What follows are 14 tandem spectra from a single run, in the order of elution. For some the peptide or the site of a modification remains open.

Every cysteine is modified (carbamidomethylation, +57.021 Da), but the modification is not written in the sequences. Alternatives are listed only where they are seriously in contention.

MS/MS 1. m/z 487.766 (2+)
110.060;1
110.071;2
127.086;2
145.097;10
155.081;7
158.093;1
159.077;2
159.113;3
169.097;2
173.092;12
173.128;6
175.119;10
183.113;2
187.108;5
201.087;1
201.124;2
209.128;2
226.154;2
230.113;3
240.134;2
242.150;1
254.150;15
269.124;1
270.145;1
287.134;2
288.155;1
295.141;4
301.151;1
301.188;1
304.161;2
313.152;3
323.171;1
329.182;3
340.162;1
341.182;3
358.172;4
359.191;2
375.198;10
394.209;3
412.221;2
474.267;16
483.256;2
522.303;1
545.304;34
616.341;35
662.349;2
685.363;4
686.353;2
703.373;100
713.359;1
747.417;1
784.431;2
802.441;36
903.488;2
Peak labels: a2 (145.097) | b2-H2O (155.081) | y1-NH3 (158.093) | int SA (159.077) | int VS-CO (159.113) | int VS-H2O (169.097) | b2 (173.092) | int TV-CO (173.128) | y1 (175.119) | int TV-H2O (183.113) | int VS (187.108) | int AE (201.087) | int TV (201.124) | int SAA (230.113) | int AAV (242.150) | b3-H2O (254.150) | int TVS-H2O (270.145) | y2-NH3 (287.134) | int TVS (288.155) | y2 (304.161) | int VSAA (329.182) | b4-H2O (341.182) | y3-NH3 (358.172) | b4 (359.191) | y3 (375.198) | b5-H2O (412.221) | y4 (474.267) | b6-H2O (483.256) | y5 (545.304) | y6 (616.341) | y7-H2O (685.363) | y7-NH3 (686.353) | y7 (703.373) | y8-H2O (784.431) | y8 (802.441) | y9 (903.488)
Call: ATVSAAVAER 99%

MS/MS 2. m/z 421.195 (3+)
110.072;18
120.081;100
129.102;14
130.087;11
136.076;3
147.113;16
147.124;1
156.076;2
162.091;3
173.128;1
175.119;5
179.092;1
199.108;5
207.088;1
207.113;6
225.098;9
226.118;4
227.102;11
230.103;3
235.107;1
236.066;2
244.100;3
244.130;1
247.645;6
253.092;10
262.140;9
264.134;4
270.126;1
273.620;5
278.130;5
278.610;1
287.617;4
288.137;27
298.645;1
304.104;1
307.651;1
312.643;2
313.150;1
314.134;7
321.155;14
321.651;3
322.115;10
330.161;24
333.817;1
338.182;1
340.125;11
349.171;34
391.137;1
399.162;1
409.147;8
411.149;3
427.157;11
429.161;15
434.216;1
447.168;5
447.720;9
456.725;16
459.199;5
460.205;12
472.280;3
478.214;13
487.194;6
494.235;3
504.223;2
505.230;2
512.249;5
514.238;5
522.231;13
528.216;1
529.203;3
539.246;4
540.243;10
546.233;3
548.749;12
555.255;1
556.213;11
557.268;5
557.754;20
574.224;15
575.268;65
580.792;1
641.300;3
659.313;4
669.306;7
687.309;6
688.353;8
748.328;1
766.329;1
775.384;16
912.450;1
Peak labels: immonium H (110.072) | immonium F (120.081) | y1-H2O (129.102) | y1-NH3 (130.087) | y1 (147.113) | int PE-CO (199.108) | int HS-H2O (207.088) | a2 (207.113) | int HS (225.098) | int PE (227.102) | b2 (235.107) | b4^2 (244.100) | y2-H2O (244.130) | int DH (253.092) | y2 (262.140) | b5-H2O^2 (278.610) | b5^2 (287.617) | y5^2 (288.137) | int PES (314.134) | int SDH-H2O (322.115) | int HSL (338.182) | int SDH (340.125) | y3 (349.171) | int SDHS (427.157) | int PESD (429.161) | y8-H2O^2 (447.720) | y8^2 (456.725) | a4 (459.199) | y4-H2O (460.205) | y4 (478.214) | b4 (487.194) | y9-H2O^2 (505.230) | y9^2 (514.238) | a5 (546.233) | y10-H2O^2 (548.749) | b5-H2O (556.213) | y10^2 (557.754) | b5 (574.224) | y5 (575.268) | a6 (659.313) | b6 (687.309) | y6 (688.353) | y7 (775.384) | y8 (912.450)
Call: FSDHSLPESDK 99%

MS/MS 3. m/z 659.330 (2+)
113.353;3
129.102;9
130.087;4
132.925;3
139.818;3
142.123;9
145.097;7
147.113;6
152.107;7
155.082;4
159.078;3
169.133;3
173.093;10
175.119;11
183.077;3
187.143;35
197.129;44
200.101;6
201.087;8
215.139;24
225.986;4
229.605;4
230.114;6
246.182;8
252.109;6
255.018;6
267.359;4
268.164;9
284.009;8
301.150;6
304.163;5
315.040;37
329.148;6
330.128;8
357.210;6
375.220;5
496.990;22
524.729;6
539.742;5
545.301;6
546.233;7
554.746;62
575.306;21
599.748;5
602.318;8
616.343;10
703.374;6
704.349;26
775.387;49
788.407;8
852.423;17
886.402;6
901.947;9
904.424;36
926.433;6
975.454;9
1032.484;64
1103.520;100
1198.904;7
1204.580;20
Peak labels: y1-H2O (129.102) | y1-NH3 (130.087) | int TA-CO (145.097) | y1 (147.113) | int TA-H2O (155.082) | int TA (173.093) | int AE-H2O (183.077) | a2 (187.143) | b2-H2O (197.129) | int AGA (200.101) | int AE (201.087) | b2 (215.139) | int TAG (230.114) | y2 (246.182) | b3-H2O (268.164) | int TAGA (301.150) | int AGAE (329.148) | int EAE (330.128) | y3-H2O (357.210) | y3 (375.220) | y5 (575.306) | y6 (704.349) | y7 (775.387) | y8-H2O (886.402) | y8 (904.424) | y9 (975.454) | y10 (1032.484) | y11 (1103.520) | y12 (1204.580)
Call: LTAGAEAEAEEVK 99%

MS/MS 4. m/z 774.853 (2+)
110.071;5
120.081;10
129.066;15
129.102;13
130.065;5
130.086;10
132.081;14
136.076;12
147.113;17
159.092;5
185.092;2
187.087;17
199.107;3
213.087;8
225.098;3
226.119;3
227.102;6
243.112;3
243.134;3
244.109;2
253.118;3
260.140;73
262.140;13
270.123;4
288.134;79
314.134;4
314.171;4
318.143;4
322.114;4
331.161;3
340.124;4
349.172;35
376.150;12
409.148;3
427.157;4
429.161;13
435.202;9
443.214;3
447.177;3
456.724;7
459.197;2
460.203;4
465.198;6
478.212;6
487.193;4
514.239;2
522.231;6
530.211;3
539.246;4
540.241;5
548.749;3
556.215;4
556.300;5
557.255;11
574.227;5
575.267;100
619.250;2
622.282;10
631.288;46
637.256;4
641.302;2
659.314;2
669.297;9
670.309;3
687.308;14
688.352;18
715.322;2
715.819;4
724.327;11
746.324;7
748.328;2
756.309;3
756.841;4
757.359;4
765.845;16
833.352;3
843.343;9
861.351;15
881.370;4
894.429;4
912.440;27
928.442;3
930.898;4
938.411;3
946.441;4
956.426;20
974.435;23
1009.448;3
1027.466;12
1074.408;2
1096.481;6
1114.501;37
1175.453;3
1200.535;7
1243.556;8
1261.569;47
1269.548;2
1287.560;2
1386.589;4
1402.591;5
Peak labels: immonium H (110.071) | immonium F (120.081) | y1-H2O (129.102) | y1-NH3 (130.086) | y1 (147.113) | immonium W (159.092) | int PE-CO (199.107) | int HS (225.098) | int PE (227.102) | a2 (260.140) | y2 (262.140) | b2-H2O (270.123) | b2 (288.134) | int PES (314.134) | int SDH-H2O (322.114) | y3-H2O (331.161) | int SDH (340.124) | y3 (349.172) | int SDHS (427.157) | int PESD (429.161) | b3 (435.202) | y8^2 (456.724) | y4-H2O (460.203) | y4 (478.212) | int FSDH (487.193) | y9^2 (514.239) | b4 (522.231) | y10-H2O^2 (548.749) | y5-H2O (557.255) | y5 (575.267) | b5-H2O (619.250) | y11-H2O^2 (622.282) | y11^2 (631.288) | b5 (637.256) | y6 (688.352) | y12-H2O^2 (715.322) | y12-NH3^2 (715.819) | y12^2 (724.327) | b6-H2O (756.309) | prec-H2O^2 (765.845) | a7 (833.352) | b7-H2O (843.343) | b7 (861.351) | y8-H2O (894.429) | y8 (912.440) | a8 (946.441) | b8-H2O (956.426) | b8 (974.435) | y9-H2O (1009.448) | y9 (1027.466) | y10-H2O (1096.481) | y10 (1114.501) | b10 (1200.535) | y11-H2O (1243.556) | y11 (1261.569) | b11-H2O (1269.548) | b11 (1287.560) | b12 (1402.591)
Call: TWFSDHSLPESDK 99%

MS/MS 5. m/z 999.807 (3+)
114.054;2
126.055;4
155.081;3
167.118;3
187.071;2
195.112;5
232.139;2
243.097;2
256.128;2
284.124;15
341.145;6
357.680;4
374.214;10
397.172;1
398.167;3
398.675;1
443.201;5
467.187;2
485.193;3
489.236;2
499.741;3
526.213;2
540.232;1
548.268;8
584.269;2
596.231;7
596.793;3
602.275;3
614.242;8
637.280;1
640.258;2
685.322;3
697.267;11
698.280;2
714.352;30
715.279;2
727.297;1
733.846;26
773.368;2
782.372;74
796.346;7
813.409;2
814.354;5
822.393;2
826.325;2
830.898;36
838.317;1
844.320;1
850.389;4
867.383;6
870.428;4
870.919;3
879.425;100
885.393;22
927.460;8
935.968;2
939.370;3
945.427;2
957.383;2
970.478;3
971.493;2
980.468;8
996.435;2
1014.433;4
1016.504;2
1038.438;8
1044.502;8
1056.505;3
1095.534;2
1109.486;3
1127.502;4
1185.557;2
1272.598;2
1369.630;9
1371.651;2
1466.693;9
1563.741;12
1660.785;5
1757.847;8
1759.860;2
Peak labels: b1 (114.054) | int PG (155.081) | int PP-CO (167.118) | int GE (187.071) | int PP (195.112) | y2 (232.139) | b2 (243.097) | int EPG (284.124) | int PQD (341.145) | y7^2 (357.680) | y4 (374.214) | b4 (397.172) | int PGEGG (398.167) | y5 (489.236) | b5 (526.213) | int PPSEE (540.232) | y12-H2O^2 (584.269) | int PPPSEE (637.280) | b7 (640.258) | y14^2 (685.322) | y7 (714.352) | b8 (727.297) | y15^2 (733.846) | y16-H2O^2 (773.368) | y16^2 (782.372) | y8 (813.409) | y17-NH3^2 (822.393) | y17^2 (830.898) | b9-H2O (838.317) | y18-NH3^2 (870.919) | y18^2 (879.425) | y10 (927.460) | y19^2 (935.968) | b10-H2O (939.370) | b10 (957.383) | y20^2 (971.493) | b11-H2O (1038.438) | y11 (1056.505) | b12-H2O (1109.486) | y12 (1185.557) | y13 (1272.598) | y14 (1369.630) | y15 (1466.693) | y16 (1563.741) | y17 (1660.785) | y18 (1757.847)
Call: (+42.01)-AEPGEGGSETVALPPPPPSEEGGVPQDAAGR 99%

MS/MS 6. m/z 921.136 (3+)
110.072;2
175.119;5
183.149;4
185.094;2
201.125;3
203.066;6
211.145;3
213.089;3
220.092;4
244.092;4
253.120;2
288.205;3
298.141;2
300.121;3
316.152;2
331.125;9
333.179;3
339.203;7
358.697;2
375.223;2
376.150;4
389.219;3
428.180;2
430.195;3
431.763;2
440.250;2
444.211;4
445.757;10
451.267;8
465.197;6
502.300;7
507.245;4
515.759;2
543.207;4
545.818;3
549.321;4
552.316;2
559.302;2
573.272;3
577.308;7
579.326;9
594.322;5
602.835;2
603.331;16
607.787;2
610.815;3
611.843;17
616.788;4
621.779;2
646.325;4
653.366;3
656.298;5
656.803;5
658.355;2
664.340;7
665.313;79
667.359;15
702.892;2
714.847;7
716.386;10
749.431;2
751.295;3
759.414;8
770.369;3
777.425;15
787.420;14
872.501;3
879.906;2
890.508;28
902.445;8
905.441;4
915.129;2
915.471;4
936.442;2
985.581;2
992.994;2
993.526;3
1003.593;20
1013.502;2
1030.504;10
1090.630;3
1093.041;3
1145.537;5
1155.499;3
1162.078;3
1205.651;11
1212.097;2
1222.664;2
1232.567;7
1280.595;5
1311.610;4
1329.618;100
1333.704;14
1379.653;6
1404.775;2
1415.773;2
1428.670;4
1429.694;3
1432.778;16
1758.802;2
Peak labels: immonium H (110.072) | y1 (175.119) | a2 (183.149) | int PS (185.094) | int SI (201.125) | int SD (203.066) | b2 (211.145) | int DQ (244.092) | y2 (288.205) | int ISD-H2O (298.141) | int PSD (300.121) | int ISD (316.152) | int SDQ (331.125) | b3 (339.203) | y5^2 (358.697) | b7^2 (389.219) | int PSDQ (428.180) | int SDQV (430.195) | b4 (440.250) | int ISDQ (444.211) | b8^2 (445.757) | y3 (451.267) | b9^2 (502.300) | y8-NH3^2 (507.245) | y8^2 (515.759) | int PSDQD (543.207) | b10^2 (545.818) | b5-H2O (559.302) | y9^2 (573.272) | b5 (577.308) | y4 (579.326) | b11-H2O^2 (594.322) | b11^2 (603.331) | y10-H2O^2 (607.787) | y10^2 (616.788) | b6-H2O (646.325) | y11-H2O^2 (656.298) | y11-NH3^2 (656.803) | b12-H2O^2 (658.355) | b6 (664.340) | y11^2 (665.313) | b12^2 (667.359) | y12^2 (714.847) | y5 (716.386) | a7 (749.431) | b7-H2O (759.414) | y13-NH3^2 (770.369) | b7 (777.425) | y6 (787.420) | b8-H2O (872.501) | y15^2 (879.906) | b8 (890.508) | y7 (902.445) | prec-H2O^3 (915.129) | prec-NH3^3 (915.471) | y16^2 (936.442) | b9-H2O (985.581) | y17^2 (992.994) | b9 (1003.593) | y8 (1030.504) | b10 (1090.630) | y19^2 (1093.041) | y9 (1145.537) | b11 (1205.651) | y21^2 (1212.097) | y10 (1232.567) | y11-H2O (1311.610) | y11 (1329.618) | b12 (1333.704) | a13 (1404.775) | y12 (1428.670) | b13 (1432.778) | y15 (1758.802)
Call: PLQTHSIIISDQVPSDQDAHQYLR 99%

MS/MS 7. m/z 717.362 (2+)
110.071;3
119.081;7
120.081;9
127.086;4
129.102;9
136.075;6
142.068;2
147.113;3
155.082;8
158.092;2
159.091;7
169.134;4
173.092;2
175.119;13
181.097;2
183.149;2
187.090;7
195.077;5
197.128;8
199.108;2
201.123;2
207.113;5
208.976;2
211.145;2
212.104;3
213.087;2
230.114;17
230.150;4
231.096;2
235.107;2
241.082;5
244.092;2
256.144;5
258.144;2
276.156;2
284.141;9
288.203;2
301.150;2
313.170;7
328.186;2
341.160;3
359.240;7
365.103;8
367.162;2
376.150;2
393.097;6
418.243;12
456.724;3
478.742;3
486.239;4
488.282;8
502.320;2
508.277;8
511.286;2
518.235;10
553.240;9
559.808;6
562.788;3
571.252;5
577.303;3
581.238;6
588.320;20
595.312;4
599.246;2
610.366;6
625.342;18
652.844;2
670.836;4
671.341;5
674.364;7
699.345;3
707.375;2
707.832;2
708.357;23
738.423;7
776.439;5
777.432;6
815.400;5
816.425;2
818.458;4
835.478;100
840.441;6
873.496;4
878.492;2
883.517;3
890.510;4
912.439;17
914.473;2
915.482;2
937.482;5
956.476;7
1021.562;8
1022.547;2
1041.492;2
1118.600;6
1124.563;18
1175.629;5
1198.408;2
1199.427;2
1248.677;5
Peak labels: immonium H (110.071) | int GP-CO (127.086) | int GP (155.082) | y1-NH3 (158.092) | immonium W (159.091) | y1 (175.119) | int PL-CO (183.149) | int PL (211.145) | a2 (231.096) | b2-H2O (241.082) | int PW-CO (256.144) | int PW (284.141) | y2 (288.203) | int GPW (341.160) | y3 (359.240) | y7^2 (418.243) | y4 (488.282) | y8^2 (511.286) | y9^2 (559.808) | a5 (571.252) | b5-H2O (581.238) | y10^2 (588.320) | b5 (599.246) | y5 (625.342) | y11^2 (652.844) | prec-H2O^2 (708.357) | y6 (738.423) | y7-NH3 (818.458) | y7 (835.478) | y8 (1021.562) | y9 (1118.600) | y10 (1175.629)
Call: EEGPWPLHEALR 99%

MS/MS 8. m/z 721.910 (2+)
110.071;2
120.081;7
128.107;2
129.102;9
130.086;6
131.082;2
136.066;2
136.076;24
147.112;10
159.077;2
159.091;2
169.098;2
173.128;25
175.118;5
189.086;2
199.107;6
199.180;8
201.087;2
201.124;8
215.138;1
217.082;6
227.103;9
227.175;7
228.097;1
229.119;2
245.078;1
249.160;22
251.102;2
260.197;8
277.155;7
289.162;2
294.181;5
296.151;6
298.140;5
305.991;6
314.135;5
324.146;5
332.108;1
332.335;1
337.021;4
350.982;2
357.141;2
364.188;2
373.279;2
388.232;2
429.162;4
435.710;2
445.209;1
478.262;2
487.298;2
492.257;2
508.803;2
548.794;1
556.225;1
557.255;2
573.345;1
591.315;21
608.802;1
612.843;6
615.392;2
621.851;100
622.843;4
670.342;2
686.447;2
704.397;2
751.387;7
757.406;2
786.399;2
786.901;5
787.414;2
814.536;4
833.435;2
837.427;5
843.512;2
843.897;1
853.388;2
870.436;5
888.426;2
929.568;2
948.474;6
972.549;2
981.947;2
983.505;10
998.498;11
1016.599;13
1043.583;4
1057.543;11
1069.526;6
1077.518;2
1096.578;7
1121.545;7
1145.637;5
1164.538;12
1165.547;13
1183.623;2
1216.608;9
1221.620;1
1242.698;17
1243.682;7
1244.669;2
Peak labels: y1-H2O (129.102) | y1-NH3 (130.086) | y1 (147.112) | a2 (173.128) | b2 (201.124) | y2 (260.197) | int PES (314.135) | int ESD (332.108) | y3 (373.279) | int PESD (429.162) | y9^2 (508.803) | int PESDK (557.255) | y11-H2O^2 (612.843) | y11^2 (621.851) | int PESDKI (670.342) | y6 (686.447) | y7 (814.536) | y8 (929.568) | y9 (1016.599) | y10 (1145.637) | b11 (1183.623) | y11 (1242.698)
Call: SLPESDKIAEIIK 99%

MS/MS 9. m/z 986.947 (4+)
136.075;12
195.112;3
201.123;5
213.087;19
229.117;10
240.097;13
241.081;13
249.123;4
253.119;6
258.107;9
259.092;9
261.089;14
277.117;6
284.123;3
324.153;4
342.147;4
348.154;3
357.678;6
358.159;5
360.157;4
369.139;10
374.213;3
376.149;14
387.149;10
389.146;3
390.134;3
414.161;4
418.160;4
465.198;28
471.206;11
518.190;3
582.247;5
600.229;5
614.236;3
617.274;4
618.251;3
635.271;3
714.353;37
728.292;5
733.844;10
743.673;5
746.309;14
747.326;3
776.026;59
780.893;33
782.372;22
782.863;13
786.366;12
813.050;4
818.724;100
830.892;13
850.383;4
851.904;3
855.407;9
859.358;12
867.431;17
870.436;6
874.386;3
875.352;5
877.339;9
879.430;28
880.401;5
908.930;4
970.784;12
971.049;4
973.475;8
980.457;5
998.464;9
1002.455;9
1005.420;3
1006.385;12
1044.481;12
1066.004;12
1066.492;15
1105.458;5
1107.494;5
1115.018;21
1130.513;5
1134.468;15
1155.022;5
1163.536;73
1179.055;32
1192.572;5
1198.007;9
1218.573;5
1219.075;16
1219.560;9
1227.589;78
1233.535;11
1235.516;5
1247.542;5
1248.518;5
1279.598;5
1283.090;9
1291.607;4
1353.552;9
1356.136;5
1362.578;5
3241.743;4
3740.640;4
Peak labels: int PP (195.112) | int EV-CO (201.123) | int EV (229.117) | int EQ-H2O (240.097) | int EE-H2O (241.081) | int EQ (258.107) | int EE (259.092) | int ME (261.089) | int PEG (284.123) | int PPE (324.153) | int EVM-H2O (342.147) | int EVE (358.159) | int EVM (360.157) | int EEQ-H2O (369.139) | int EEQ (387.149) | int EQM (389.146) | int MEE (390.134) | int MEEQ (518.190) | b10^2 (617.274) | y12-H2O^2 (714.353) | y19^3 (743.673) | b12^2 (746.309) | y20^3 (776.026) | y21^3 (818.724) | b7 (874.386) | y15^2 (908.930) | b8 (1005.420) | y18^2 (1066.492) | y19^2 (1115.018) | b9 (1134.468) | y20-NH3^2 (1155.022) | y20^2 (1163.536) | y21-H2O^2 (1218.573) | y21-NH3^2 (1219.075) | y21^2 (1227.589) | b10 (1233.535) | y22-H2O^2 (1283.090) | b11 (1362.578)
Call: KEVMEEQMEVEEQPPEGEEIEVAEEDRLEEEAR 90%

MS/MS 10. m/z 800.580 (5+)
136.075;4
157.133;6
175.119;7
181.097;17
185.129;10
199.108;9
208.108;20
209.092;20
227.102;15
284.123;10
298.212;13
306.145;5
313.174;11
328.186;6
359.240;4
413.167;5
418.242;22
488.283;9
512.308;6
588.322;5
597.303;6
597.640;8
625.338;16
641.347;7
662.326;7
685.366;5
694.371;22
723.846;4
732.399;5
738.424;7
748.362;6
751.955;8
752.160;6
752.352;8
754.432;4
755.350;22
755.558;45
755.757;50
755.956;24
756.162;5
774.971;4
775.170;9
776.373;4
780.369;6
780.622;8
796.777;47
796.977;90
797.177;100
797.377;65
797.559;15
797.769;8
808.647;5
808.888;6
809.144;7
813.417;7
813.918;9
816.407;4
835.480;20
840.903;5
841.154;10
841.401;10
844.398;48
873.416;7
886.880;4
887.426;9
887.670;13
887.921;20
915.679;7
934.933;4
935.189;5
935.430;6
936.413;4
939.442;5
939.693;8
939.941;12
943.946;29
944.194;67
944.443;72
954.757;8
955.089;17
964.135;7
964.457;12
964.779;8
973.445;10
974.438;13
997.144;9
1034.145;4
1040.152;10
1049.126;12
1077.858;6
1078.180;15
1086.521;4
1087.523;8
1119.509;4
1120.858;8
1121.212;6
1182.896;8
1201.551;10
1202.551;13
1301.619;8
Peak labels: y1 (175.119) | b2-H2O (208.108) | b2-NH3 (209.092) | int PEG (284.123) | b3-NH3 (306.145) | y5^2 (313.174) | y3 (359.240) | int PEGE (413.167) | y7^2 (418.242) | y4 (488.283) | y10^2 (588.322) | y15^3 (597.303) | y15^3 M+1 (597.640) | y5 (625.338) | y6 (738.424) | prec-H2O^5 (796.777) | prec-NH3^5 (796.977) | prec-NH3^5 M+1 (797.177) | prec-NH3^5 M+2 (797.377) | y7 (835.480) | y24^3 (964.135) | y25^3 (997.144) | y26^3 (1040.152) | y27^3 (1077.858) | y28^3 (1120.858) | y30^3 (1182.896)
Call: QPPEGEEIEVAEEDRLEEEAREEEGPWPLHEALR at M+1 50%; or Q(+0.98)PPEGEEIEVAEEDRLEEEAREEEGPWPLHEALR 40%

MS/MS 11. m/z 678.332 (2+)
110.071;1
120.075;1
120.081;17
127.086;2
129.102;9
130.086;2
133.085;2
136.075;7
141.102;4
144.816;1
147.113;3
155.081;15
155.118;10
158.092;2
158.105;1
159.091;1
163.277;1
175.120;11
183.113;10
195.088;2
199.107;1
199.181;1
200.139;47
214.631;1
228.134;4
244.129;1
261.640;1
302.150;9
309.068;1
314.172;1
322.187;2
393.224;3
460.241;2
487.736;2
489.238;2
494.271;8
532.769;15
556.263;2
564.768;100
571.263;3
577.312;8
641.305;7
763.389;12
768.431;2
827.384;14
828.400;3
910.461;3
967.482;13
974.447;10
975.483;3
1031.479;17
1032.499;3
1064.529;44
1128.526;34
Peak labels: immonium F (120.081) | int PG-CO (127.086) | int PG (155.081) | y1-NH3 (158.092) | immonium W (159.091) | y1 (175.120) | a2 (200.139) | b2 (228.134) | int PGF (302.150) | y2 (322.187) | y3 (393.224) | y7^2 (487.736) | y4 (494.271) | y9-CH4SO^2 (532.769) | y9^2 (564.768) | y5-CH4SO (577.312) | y5 (641.305) | y6-CH4SO (763.389) | y6 (827.384) | y7-CH4SO (910.461) | y8-CH4SO (967.482) | y7 (974.447) | y8 (1031.479) | y9-CH4SO (1064.529) | y9 (1128.526)
Call: NIPGFWM(+15.99)TAFR 99%

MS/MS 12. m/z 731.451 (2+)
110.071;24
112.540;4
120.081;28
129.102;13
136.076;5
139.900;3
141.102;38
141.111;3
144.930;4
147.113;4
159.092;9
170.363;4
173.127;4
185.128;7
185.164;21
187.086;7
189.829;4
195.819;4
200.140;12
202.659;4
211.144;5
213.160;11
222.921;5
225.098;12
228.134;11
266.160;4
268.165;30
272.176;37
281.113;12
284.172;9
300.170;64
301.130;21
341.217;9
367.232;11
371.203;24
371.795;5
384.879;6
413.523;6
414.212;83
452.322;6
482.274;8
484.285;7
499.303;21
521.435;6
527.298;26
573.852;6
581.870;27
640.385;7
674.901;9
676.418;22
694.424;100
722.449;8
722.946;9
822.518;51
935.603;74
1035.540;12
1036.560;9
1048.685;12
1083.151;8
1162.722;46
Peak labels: immonium H (110.071) | y1-H2O (129.102) | y1 (147.113) | immonium W (159.092) | int NI-CO (200.140) | int PL (211.144) | int SH (225.098) | int NI (228.134) | y2-H2O (266.160) | a2 (272.176) | y2 (284.172) | b2 (300.170) | int WN (301.130) | int NIL (341.217) | y3 (371.203) | b3 (414.212) | int ILKP (452.322) | y4 (484.285) | a4 (499.303) | b4 (527.298) | y10^2 (581.870) | b5 (640.385) | y11^2 (674.901) | y6-H2O (676.418) | y6 (694.424) | prec-H2O^2 (722.449) | prec-NH3^2 (722.946) | y7 (822.518) | y8 (935.603) | y9 (1048.685) | y10 (1162.722)
Call: LWNILKPLISHK 99%

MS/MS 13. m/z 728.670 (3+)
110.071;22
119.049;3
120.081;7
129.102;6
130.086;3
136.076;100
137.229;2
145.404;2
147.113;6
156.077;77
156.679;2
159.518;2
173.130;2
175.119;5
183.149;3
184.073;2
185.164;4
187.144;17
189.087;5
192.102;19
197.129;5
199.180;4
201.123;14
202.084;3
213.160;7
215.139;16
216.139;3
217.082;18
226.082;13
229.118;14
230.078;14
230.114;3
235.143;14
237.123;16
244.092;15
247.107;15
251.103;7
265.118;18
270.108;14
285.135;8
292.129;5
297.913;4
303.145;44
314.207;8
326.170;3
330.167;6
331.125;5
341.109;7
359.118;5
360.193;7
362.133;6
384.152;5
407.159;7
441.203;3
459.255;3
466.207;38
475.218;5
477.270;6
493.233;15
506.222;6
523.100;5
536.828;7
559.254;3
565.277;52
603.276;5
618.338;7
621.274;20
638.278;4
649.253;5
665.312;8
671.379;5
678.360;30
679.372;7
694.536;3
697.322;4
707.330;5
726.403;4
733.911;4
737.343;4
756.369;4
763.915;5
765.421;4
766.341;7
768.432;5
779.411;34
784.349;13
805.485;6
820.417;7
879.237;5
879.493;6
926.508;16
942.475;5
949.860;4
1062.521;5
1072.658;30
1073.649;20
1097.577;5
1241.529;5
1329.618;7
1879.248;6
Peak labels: immonium H (110.071) | immonium F (120.081) | immonium Y (136.076) | y1 (156.077) | int IV-CO (185.164) | int TL-CO (187.144) | int TL-H2O (197.129) | int LD-CO (201.123) | int ND-CO (202.084) | int IV (213.160) | int TL (215.139) | int LD (229.118) | int ND (230.078) | a2 (237.123) | int DQ (244.092) | b2-H2O (247.107) | b2 (265.118) | y2-H2O (285.135) | int QY (292.129) | y2 (303.145) | int TIV (314.207) | int TLD (330.167) | int END-H2O (341.109) | int END (359.118) | b3-H2O (360.193) | int DQY (407.159) | y3 (466.207) | b4-H2O (475.218) | int YTIV (477.270) | b4 (493.233) | int DQYV (506.222) | y4 (565.277) | b5-H2O (603.276) | y5 (678.360) | b6-H2O (766.341) | y6 (779.411) | b6 (784.349) | y7 (942.475) | b10 (1241.529)
Call: YTLDQYVENDYTIVYFH at M+1 90%

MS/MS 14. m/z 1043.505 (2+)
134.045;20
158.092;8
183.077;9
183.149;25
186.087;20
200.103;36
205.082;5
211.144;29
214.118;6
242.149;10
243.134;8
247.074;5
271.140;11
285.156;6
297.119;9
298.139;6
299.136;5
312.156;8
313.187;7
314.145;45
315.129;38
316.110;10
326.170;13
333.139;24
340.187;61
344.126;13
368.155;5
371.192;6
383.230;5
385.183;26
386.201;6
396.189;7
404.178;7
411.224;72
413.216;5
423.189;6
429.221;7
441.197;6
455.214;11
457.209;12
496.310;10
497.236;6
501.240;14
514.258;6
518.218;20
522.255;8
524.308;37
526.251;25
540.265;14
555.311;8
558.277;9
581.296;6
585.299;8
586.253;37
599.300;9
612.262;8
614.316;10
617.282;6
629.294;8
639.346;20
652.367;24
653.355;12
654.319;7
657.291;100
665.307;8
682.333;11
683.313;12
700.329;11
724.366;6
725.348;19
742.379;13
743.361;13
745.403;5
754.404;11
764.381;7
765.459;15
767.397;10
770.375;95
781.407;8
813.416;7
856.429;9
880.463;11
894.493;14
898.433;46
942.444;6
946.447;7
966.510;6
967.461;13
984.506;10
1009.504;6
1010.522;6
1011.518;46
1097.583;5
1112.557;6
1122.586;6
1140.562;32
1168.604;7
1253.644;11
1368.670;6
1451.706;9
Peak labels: y1 (134.045) | y2 (205.082) | b2 (247.074) | int AQA (271.140) | int VNA (285.156) | int AIQ (313.187) | int NAQ (314.145) | y3-H2O (315.129) | y3-NH3 (316.110) | int DPL (326.170) | y3 (333.139) | int PLE (340.187) | b3 (344.126) | int QLE (371.192) | int NAQA (385.183) | int TVNA (386.201) | y4 (404.178) | int PLEA (411.224) | int VNAQ (413.216) | int DPLE (455.214) | b4 (457.209) | y5 (518.218) | int PLEAI (524.308) | b5 (586.253) | y6 (617.282) | a6 (629.294) | int PLEAIQ (652.367) | b6 (657.291) | y7-H2O (700.329) | a7 (742.379) | b7 (770.375) | b8 (898.433) | y9 (946.447) | b9 (1011.518) | b10 (1140.562) | b11 (1253.644) | b12 (1368.670) | b13-H2O (1451.706)
Call: MDPLEAIQLELDTVNAQAD 99%

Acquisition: Sampled organism(s): Homo sapiens. Method used for fragmentation: HCD.